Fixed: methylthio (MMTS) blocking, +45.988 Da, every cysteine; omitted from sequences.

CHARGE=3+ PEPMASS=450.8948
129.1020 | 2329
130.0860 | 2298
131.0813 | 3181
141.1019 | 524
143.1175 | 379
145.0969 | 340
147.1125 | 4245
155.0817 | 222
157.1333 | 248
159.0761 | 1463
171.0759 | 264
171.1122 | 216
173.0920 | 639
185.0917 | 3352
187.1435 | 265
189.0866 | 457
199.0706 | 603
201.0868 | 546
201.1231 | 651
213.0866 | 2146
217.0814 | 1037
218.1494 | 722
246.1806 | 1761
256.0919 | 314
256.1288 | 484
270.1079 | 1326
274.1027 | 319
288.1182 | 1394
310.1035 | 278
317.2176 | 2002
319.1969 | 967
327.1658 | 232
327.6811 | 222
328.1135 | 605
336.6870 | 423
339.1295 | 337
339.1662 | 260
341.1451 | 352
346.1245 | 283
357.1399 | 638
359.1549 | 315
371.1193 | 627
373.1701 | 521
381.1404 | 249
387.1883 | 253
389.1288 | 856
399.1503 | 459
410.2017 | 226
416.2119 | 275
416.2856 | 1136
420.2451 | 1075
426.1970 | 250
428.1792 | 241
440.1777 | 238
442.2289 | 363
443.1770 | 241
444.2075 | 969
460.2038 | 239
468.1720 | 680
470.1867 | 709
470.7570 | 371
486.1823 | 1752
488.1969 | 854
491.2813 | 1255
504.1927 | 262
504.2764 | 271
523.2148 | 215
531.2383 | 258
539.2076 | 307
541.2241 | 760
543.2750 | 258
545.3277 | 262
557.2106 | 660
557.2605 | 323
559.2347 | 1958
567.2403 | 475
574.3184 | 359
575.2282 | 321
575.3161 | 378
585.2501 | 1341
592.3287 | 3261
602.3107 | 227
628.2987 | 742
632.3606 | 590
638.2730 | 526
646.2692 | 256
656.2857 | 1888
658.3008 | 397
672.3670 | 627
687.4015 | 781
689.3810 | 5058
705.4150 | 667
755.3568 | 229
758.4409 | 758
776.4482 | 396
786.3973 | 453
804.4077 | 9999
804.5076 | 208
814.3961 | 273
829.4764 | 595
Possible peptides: {"SAESEAALTATTAK": "99%"}
Mods: none
Formula: C55H95N15O24
Precursor mass error: -3.6 ppm
Matched intensity: 36%
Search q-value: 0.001
Protein match: Uncharacterized protein (MARPO_0112s0050, A0A2R6WC40)
Species: Marchantia polymorpha
Neutral mass: 1349.663 Da
Specificity: one end was not made by the enzyme
Labelled peaks: 147.1125 [y1]; 592.3287 [y6]; 131.0813 [a2]; 129.1020 [y1-H2O]; 130.0860 [y1-NH3]; 486.1823 [b5-H2O]; 159.0761 [b2]; 288.1182 [b3]; 270.1079 [b3-H2O]; 491.2813 [y5]; 420.2451 [y4]; 319.1969 [y3]; 687.4015 [y7-H2O]; 758.4409 [y8-H2O]; 218.1494 [y2]; 705.4150 [y7]; 201.1231 [y2-NH3]; 357.1399 [b4-H2O]; 328.1135 [int ESE-H2O]; 829.4764 [y9-H2O]; 776.4482 [y8]; 574.3184 [y6-H2O]; 575.2282 [b6]; 359.1549 [int SEAA]; 346.1245 [int ESE]; 504.1927 [b5]; 646.2692 [b7]

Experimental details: The specimen is from Marchantia polymorpha. Digestion: trypsin. Spectra from Orbitrap Exploris 480, fragmentation method HCD.